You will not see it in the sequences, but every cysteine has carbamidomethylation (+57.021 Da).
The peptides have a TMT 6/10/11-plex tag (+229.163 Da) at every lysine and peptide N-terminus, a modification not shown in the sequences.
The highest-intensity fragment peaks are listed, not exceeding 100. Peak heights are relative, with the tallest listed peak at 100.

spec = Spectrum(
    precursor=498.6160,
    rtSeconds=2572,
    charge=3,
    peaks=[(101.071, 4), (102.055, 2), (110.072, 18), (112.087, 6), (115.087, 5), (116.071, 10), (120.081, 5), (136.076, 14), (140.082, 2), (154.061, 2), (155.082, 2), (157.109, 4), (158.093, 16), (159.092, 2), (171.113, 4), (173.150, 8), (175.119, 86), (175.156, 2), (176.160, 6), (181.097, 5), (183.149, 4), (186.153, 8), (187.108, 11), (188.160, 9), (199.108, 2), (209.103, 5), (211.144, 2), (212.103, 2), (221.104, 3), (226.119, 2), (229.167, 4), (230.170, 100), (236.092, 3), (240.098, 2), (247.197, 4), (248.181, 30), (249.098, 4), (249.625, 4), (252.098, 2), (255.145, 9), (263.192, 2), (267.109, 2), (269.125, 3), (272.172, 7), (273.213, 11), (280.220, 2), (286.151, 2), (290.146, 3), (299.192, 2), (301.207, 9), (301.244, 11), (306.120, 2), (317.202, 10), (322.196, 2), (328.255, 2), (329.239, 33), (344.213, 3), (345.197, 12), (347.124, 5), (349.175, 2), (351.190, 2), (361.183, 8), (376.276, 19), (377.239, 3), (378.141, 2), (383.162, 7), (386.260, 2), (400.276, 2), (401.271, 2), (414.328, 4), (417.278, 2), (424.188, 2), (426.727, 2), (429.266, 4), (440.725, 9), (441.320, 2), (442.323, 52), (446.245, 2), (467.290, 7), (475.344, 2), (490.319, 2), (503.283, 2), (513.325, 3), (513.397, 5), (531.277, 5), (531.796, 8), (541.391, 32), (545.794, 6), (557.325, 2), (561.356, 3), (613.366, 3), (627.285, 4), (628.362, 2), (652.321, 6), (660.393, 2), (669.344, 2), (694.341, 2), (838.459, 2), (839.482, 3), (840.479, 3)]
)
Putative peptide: VLVPTQEHADR
ID confidence: near certain, 99%
Not ruled out: none close
Calculated monoisotopic mass: 1492.8201 Da | Precursor error: +4.1 ppm | Residues the ladder does not order: P4-Q6
Peak assignments:
  101.07 imm Q
  102.06 imm E
  110.07 imm H
  112.09 imm R-NH3
  157.11 y1-H2O
  158.09 y1-NH3
  175.12 y1
  181.10 y3^2
  230.17 cleaved tag
  249.63 y4^2
  290.15 y2
  301.24 a1
  329.24 b1
  361.18 y3
  414.33 a2
  442.32 b2
  513.40 a3
  541.39 b3
  627.29 y5

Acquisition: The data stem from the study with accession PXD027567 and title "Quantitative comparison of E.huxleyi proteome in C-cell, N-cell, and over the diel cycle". Biological source: Emiliania huxleyi. The sample was digested using trypsin. Instrument: Q Exactive HF, HCD.